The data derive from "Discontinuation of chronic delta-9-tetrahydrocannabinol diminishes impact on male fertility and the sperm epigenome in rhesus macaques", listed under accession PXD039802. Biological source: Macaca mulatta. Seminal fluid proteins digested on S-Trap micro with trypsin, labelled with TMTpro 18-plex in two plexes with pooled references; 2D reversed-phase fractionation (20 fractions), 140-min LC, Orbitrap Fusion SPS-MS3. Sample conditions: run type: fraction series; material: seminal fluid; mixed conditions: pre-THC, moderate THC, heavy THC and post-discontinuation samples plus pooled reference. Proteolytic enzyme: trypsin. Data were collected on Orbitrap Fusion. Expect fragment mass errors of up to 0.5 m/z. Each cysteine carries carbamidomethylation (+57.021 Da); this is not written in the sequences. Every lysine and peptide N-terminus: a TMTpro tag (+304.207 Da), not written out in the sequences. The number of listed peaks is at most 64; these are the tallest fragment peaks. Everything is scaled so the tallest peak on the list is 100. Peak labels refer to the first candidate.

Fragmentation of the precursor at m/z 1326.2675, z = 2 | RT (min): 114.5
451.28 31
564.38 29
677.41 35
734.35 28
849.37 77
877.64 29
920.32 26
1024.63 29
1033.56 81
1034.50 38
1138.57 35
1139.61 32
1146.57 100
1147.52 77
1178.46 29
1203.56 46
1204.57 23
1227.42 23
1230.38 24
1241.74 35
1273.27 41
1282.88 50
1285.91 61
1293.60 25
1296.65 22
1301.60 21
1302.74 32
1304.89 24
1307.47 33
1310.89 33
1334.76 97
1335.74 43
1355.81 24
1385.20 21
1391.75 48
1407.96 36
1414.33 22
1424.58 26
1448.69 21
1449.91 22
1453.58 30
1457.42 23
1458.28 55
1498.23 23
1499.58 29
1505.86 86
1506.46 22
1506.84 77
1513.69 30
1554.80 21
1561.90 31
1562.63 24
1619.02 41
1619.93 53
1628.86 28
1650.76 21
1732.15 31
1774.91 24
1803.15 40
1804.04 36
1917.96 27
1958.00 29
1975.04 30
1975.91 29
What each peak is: 451.28 [y(1) +K] | 564.38 [y(2) +L] | 677.41 [y(3) +I] | 877.64 [y(5) +TV] | 1024.63 [y(6) +F] | 1138.57 [y(7) +N] | 1334.76 [y(9) +PV] | 1448.69 [y(10) +N] | 1505.86 [y(11) +G] | 1619.02 [y(12) +L] | 1732.15 [y(13) +L] | 1803.15 [y(14) +A] | 1917.96 [y(15) +D] | 734.35 [b(4)] | 849.37 [b(5) +D] | 920.32 [b(6) +A] | 1033.56 [b(7) +L] | 1146.57 [b(8) +L] | 1203.56 [b(9) +G] | 1513.69 [b(12) +NPV] | 1774.91 [b(14) +NF] | 1975.04 [b(16) +TV] | 1958.00 [b(16)-NH3] | 1034.50 [b(7) M+1] | 1139.61 [y(7) M+1] | 1147.52 [b(8) M+1] | 1204.57 [b(9) M+1] | 1335.74 [y(9) M+1] | 1804.04 [y(14) M+1] | 1975.91 [b(16) M+1]
Possible identities: {"VQSDDALLGNPVNFTVILK": "high"}
Mods: only the fixed ones | Molecular formula: C108[13C]14H201N25[15N]4O35 | Theoretical neutral mass: 2650.5191 Da | Intensity explained: 54% | Bonds covered: 13 of 18 | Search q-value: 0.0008